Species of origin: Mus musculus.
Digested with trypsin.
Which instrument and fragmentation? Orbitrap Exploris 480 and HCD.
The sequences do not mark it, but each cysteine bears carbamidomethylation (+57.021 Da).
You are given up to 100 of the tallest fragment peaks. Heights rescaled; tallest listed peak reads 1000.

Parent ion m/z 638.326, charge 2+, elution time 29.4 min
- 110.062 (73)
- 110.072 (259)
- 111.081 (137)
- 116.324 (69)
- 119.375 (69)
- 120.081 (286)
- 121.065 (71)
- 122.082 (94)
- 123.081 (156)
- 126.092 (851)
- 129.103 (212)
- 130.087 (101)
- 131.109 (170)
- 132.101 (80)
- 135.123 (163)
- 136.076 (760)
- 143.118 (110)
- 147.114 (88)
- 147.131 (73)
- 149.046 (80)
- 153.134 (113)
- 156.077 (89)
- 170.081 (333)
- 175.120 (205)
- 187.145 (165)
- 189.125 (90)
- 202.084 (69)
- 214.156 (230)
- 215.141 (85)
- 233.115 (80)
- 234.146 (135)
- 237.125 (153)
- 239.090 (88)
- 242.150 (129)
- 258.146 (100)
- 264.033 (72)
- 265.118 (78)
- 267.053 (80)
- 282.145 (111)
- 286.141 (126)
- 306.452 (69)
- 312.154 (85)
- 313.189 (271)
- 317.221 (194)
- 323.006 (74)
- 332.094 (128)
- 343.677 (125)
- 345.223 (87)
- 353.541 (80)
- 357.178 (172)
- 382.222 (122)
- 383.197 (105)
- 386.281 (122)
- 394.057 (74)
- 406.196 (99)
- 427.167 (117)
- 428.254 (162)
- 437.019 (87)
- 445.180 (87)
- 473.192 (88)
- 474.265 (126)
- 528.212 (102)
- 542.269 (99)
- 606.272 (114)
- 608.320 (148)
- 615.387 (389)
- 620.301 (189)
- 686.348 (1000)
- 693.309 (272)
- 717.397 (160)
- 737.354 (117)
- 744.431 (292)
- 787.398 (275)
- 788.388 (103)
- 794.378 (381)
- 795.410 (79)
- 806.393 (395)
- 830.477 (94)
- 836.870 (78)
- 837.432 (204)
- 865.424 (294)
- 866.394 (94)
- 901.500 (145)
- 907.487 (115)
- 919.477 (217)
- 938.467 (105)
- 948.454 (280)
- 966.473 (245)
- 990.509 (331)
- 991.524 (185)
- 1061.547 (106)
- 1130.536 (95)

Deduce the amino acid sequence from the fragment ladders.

Precursor at m/z 638.326 and 2+, hence neutral mass 1274.637 Da.

With water plus a proton (19.018) as the starting point, the y ladder from the C-terminus reads:
y1 147.114: +128.096 = K
y2 234.146: +87.032 = S
y4 406.196: +172.050 = possibly D + G (order not shown)
y6 606.272: +200.076 = possibly A + E (order not shown)
y7 693.309: +87.037 = S
y8 806.393: +113.084 = L/I
y9 919.477: +113.084 = L/I
y10 990.509: +71.032 = A
y11 1061.547: +71.038 = A
The whole peptide (MH+) lies 214.10 above the last y ion, matching possibly D + V (order not shown)

Starting from a proton (1.007), the b series reads from the N-terminus:
b2 286.141: +285.134 = possibly E + R, or V + W (order not shown)
b3 357.178: +71.037 = A

Result: [gap 214.10]AALLS[gap 200.076][gap 172.050]SK, incomplete where a mass is shown. Any L could be I.

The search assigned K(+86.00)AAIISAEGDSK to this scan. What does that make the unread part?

Gap 214.10 -> K(+86.00) (214.095)
Gap 200.076 -> AE (200.080)
Gap 172.050 -> GD (172.048)
Whole peptide: calculated 1274.635 Da, measured 1274.637.

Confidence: 99%
Fragment ions: 147.114 (y(1)), 234.146 (y(2)), 406.196 (y(4)), 606.272 (y(6)), 693.309 (y(7)), 806.393 (y(8)), 919.477 (y(9)), 990.509 (y(10)), 1061.547 (y(11)), 286.141 (b(2)), 357.178 (b(3)), 129.103 (y(1)-H2O), 130.087 (y(1)-NH3), 788.388 (y(8)-H2O), 258.146 (a(2))